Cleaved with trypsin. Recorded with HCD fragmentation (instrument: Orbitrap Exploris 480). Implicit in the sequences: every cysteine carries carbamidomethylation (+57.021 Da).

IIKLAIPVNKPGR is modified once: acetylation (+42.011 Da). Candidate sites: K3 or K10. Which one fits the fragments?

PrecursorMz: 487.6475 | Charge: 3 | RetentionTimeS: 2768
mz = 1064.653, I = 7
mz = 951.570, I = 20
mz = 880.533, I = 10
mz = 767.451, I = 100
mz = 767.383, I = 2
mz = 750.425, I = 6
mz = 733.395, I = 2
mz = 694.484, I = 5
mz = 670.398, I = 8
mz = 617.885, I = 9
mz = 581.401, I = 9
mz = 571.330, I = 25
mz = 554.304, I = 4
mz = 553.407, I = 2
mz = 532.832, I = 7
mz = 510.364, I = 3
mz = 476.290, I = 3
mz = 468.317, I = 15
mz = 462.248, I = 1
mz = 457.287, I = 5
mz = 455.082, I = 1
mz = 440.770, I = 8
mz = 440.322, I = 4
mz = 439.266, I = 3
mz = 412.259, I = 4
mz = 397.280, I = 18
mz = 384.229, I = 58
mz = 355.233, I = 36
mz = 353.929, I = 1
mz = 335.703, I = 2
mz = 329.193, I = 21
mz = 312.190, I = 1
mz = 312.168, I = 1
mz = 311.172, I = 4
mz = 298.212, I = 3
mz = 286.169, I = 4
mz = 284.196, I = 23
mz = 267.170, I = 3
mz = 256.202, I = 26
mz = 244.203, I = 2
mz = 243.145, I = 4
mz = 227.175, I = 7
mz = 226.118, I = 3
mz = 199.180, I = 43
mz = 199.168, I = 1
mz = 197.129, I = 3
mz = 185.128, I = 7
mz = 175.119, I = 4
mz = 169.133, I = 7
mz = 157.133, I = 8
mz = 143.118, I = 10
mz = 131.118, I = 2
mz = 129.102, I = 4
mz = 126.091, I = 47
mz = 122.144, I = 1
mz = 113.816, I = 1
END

Answer: K3 (IIK[+42.0106]LAIPVNKPGR). When tested against y7²⁺ at 384.229, y5 at 571.330 and y7 at 767.451, the placement at K3 holds and the placement at K10 does not.

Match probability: 0.90
Fragment assignments:
  175.119 y1
  329.193 y3
  457.287 y4
  571.330 y5
  286.169 y5²⁺
  670.398 y6
  335.703 y6²⁺
  767.451 y7
  384.229 y7²⁺
  880.533 y8
  440.770 y8²⁺
  951.570 y9
  476.290 y9²⁺
  1064.653 y10
  532.832 y10²⁺
  617.885 y11²⁺
  412.259 y11³⁺
  227.175 b2
  397.280 b3
  510.364 b4
  581.401 b5
  694.484 b6
  312.168 y3-NH3
  554.304 y5-NH3
  750.425 y7-NH3
  199.180 a2
  553.407 a5
  157.133 LA-CO internal
  169.133 PV-CO internal
  185.128 LA internal
  197.129 PV internal
  243.145 NK internal
  256.202 IK[+42.0106]-CO internal
  284.196 IK[+42.0106] internal
  298.212 LAI internal
  311.172 PVN internal
  355.233 K[+42.0106]LA internal
  439.266 PVNK internal
  468.317 IK[+42.0106]LA internal
  126.091 imm. K(ac)-NH3
  143.118 imm. K(ac)